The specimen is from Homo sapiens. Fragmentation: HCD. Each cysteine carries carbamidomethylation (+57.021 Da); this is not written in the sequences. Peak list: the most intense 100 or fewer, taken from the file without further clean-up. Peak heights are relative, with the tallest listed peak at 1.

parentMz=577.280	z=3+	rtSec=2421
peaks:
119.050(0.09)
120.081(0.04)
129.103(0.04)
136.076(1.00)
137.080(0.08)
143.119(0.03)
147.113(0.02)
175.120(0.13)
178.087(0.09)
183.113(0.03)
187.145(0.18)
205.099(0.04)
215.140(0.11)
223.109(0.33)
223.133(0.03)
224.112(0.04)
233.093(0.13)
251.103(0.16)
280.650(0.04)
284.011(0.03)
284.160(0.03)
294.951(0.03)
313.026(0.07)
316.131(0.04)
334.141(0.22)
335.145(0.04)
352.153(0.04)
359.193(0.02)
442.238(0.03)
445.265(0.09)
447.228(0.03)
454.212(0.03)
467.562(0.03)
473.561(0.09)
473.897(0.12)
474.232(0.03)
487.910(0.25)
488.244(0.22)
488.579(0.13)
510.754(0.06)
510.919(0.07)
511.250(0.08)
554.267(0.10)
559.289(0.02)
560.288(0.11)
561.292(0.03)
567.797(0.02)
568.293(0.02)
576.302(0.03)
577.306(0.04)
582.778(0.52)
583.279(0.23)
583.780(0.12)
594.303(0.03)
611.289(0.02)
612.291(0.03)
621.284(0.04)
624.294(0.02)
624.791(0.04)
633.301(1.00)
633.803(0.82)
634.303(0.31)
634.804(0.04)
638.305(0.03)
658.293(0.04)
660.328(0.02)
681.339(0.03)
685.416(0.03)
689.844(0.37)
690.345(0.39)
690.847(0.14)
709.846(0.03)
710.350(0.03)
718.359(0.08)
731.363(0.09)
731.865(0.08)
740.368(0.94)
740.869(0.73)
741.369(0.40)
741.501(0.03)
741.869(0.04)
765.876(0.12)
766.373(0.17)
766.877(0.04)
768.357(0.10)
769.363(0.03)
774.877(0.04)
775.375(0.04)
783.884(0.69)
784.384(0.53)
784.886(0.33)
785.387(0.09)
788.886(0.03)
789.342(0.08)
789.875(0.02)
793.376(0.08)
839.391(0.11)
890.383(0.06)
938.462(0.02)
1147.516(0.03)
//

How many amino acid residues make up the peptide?
It contains 15 residues.

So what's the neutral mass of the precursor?
The calculation (m/z − 1.00728) × 3 returns 1728.818 Da.

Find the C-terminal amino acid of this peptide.
Arginine, symbol R.

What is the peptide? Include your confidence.
* YSTLTGSLTMDDNRR | 99%

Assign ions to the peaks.
136.076 [immonium Y], 137.080 [immonium Y iso1], 175.120 [y1+], 187.145 [int TL-CO], 215.140 [int TL], 223.109 [a2+], 224.112 [a2+ iso1], 233.093 [b2-H2O+], 251.103 [b2+], 280.650 [y4++], 334.141 [b3-H2O+], 335.145 [b3-H2O+ iso1], 352.153 [b3+], 359.193 [int LTGS], 445.265 [y3+], 447.228 [b4-H2O+], 454.212 [y7++], 510.754 [y8++], 554.267 [y9++], 560.288 [y4+], 561.292 [y4+ iso1], 582.778 [y10++], 583.279 [y10++ iso1], 583.780 [y10++ iso2], 624.294 [y11-H2O++], 624.791 [y11-NH3++], 633.301 [y11++], 633.803 [y11++ iso1], 634.303 [y11++ iso2], 634.804 [y11++ iso3], 658.293 [y5-NH3+], 689.844 [y12++], 690.345 [y12++ iso1], 690.847 [y12++ iso2], 731.363 [y13-H2O++], 731.865 [y13-H2O++ iso1], 740.368 [y13++], 740.869 [y13++ iso1], 741.369 [y13++ iso2], 741.869 [y13++ iso3], 774.877 [y14-H2O++], 775.375 [y14-H2O++ iso1], 783.884 [y14++], 784.384 [y14++ iso1], 784.886 [y14++ iso2], 785.387 [y14++ iso3], 789.342 [y6-NH3+], 890.383 [y7-NH3+], 1147.516 [y10-NH3+]

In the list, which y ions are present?
y1, y3, y4, y7, y8, y9, y10, y11, y12, y13 and y14.

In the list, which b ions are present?
b2 and b3.

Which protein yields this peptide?
Cytohesin-interacting protein (CYTIP, O60759), residues 27 to 41.

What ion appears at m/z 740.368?
The annotation at m/z 740.368 is y13++, which stands for the last 13 residues (TLTGSLTMDDNRR), charge 2+.